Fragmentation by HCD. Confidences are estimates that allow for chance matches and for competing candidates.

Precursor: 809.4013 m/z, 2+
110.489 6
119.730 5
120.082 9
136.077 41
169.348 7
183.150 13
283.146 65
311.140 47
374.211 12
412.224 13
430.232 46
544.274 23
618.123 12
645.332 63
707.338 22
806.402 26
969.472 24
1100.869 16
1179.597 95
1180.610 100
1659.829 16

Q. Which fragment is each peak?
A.
| m/z | ion |
|---|---|
| 430.232 | y4 |
| 544.274 | y5 |
| 707.338 | y6 |
| 806.402 | y7 |
| 969.472 | y8 |
| 1179.597 | y10 |
| 311.140 | b2 |
| 412.224 | y4-H2O |
| 645.332 | y11-H2O(2+) |
| 283.146 | a2 |
| 374.211 | internal PIY |
| 120.082 | immonium F |
| 136.077 | immonium Y |
| 1180.610 | y10 13C |

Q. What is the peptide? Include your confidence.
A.
1. YFQPIYVYNPGEK (0.99)

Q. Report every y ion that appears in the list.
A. y4, y5, y6, y7, y8 and y10.

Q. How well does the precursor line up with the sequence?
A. Since the calculated m/z is 809.4010, the error works out to +0.3 ppm.

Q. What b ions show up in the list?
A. b2.